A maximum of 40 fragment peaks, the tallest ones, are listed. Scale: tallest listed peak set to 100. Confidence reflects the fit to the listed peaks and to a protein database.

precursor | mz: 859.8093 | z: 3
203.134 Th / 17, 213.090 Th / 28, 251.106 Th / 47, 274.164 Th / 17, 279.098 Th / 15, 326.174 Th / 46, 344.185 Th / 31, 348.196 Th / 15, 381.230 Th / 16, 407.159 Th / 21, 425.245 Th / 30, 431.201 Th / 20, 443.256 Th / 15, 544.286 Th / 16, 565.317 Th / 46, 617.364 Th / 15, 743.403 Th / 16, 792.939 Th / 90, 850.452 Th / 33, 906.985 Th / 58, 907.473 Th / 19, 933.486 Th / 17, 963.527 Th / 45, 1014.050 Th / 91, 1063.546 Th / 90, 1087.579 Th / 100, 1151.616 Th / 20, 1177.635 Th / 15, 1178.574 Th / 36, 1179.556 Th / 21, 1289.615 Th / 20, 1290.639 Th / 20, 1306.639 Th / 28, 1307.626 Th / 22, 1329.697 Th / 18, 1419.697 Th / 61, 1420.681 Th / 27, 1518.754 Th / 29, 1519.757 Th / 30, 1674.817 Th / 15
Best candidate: ETLVLYALGVVLQDPNTWPSPHK
Posterior probability: 0.90
Also possible: none close
Modified residues: none | Theoretical neutral mass: 2576.3639 Da | Matched intensity: 30% | Protein match: Cytochrome P450 20A1 (CYP20A1, Q6UW02) | Stretches of unproven order: E1-L3, L5-L12, P15-W18, P19-S20, P21-K23
Ions assigned:
203.134 Th / 17 ?, 213.090 Th / 28 b2-H2O+, 251.106 Th / 47 ?, 274.164 Th / 17 ?, 279.098 Th / 15 ?, 326.174 Th / 46 b3-H2O+, 344.185 Th / 31 b3+, 348.196 Th / 15 internal-LYA, 381.230 Th / 16 y3+, 407.159 Th / 21 ?, 425.245 Th / 30 b4-H2O+, 431.201 Th / 20 ?, 443.256 Th / 15 b4+, 544.286 Th / 16 ?, 565.317 Th / 46 y5+, 617.364 Th / 15 ?, 743.403 Th / 16 ?, 792.939 Th / 90 ?, 850.452 Th / 33 ?, 906.985 Th / 58 ?, 907.473 Th / 19 ?, 933.486 Th / 17 ?, 963.527 Th / 45 ?, 1014.050 Th / 91 ?, 1063.546 Th / 90 y9+, 1087.579 Th / 100 ?, 1151.616 Th / 20 ?, 1177.635 Th / 15 ?, 1178.574 Th / 36 y10+, 1179.556 Th / 21 ?, 1289.615 Th / 20 y11-NH3+, 1290.639 Th / 20 ?, 1306.639 Th / 28 y11+, 1307.626 Th / 22 ?, 1329.697 Th / 18 ?, 1419.697 Th / 61 ?, 1420.681 Th / 27 ?, 1518.754 Th / 29 ?, 1519.757 Th / 30 ?, 1674.817 Th / 15 ?

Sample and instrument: The sample was sourced from Homo sapiens. Experimental condition: strain: HK-2; material: cells; treatment: sodium oxalate. The proteins were cleaved with trypsin. Fragmentation: HCD; instrument: Q Exactive.